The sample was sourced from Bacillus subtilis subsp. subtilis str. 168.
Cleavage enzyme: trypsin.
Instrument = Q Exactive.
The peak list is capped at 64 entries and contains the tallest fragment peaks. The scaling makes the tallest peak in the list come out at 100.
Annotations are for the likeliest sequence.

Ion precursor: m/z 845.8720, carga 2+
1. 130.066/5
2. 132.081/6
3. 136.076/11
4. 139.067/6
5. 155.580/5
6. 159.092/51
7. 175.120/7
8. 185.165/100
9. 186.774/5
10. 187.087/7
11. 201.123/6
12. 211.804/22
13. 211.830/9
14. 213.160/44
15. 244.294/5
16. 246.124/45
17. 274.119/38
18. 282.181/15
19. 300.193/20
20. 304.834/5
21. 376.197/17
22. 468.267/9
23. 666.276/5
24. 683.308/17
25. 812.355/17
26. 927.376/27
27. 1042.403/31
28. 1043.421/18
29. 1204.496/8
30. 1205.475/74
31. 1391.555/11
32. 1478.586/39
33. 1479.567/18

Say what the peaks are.
y1 at 175.120, y3 at 376.197, y6 at 683.308, y7 at 812.355, y8 at 927.376, y9 at 1042.403, y10 at 1205.475, y11 at 1391.555, y12 at 1478.586, b2 at 213.160, b3 at 300.193, b3-H2O at 282.181, b4-H2O at 468.267, a2 at 185.165, internal IS at 201.123, internal SW-CO at 246.124, internal SW at 274.119, Y immonium at 136.076, W immonium at 159.092

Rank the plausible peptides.
VISWYDN[Deamidated]ESGYSNR
Estimated confidence: 99%